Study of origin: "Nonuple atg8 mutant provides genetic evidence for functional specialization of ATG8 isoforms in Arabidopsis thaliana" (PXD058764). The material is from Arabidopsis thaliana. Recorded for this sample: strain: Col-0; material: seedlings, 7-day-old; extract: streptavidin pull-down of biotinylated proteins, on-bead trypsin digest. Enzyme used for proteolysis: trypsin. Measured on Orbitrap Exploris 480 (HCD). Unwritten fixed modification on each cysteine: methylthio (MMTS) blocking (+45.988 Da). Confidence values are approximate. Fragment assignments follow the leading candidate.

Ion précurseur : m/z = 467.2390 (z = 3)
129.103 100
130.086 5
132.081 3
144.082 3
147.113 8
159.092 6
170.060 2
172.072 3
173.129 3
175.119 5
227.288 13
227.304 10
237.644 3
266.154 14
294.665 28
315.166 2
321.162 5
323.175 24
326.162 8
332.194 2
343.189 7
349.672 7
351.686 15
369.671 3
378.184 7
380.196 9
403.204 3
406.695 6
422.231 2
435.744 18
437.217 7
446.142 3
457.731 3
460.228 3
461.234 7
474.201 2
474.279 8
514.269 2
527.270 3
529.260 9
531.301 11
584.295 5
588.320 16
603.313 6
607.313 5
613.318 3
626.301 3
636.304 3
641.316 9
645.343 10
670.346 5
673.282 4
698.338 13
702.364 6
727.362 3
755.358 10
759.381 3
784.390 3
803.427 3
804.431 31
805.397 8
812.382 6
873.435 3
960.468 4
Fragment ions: 147.113: y1 +K, 474.279: y4 +GNR, 237.644: y4 2+, 531.301: y5 +G, 266.154: y5 2+, 588.320: y6 +G, 294.665: y6 2+, 645.343: y7 +G, 323.175: y7 2+, 702.364: y8 +G, 351.686: y8 2+, 759.381: y9 +G, 380.196: y9 2+, 873.435: y11 +GG, 437.217: y11 2+, 960.468: y12 +S, 529.260: y13 2+ +P, 607.313: y14 2+ +R, 343.189: b2 +WR, 527.270: b4 +PS, 584.295: b5 +G, 641.316: b6 +G, 321.162: b6 2+, 698.338: b7 +G, 349.672: b7 2+, 755.358: b8 +G, 378.184: b8 2+, 812.382: b9 +G, 406.695: b9 2+, 129.103: y1-H2O, 130.086: y1-NH3, 514.269: y5-NH3, 326.162: b2-NH3, 422.231: b3-H2O, 369.671: b8-NH3 2+, 613.318: a6, 670.346: a7, 727.362: a8, 784.390: a9, 461.234: prec-H2O 3+, 172.072: int(GN), 159.092: imm W
Putative peptide: WRPSGGGGGGGGNRK, 0.90
Modifications: none | Calculated mass: 1398.6865 Da | Error: +6.2 ppm | Intensity explained: 75% | Precursor neutral mass: 1398.695 Da | Residues the ladder does not order: G12-R14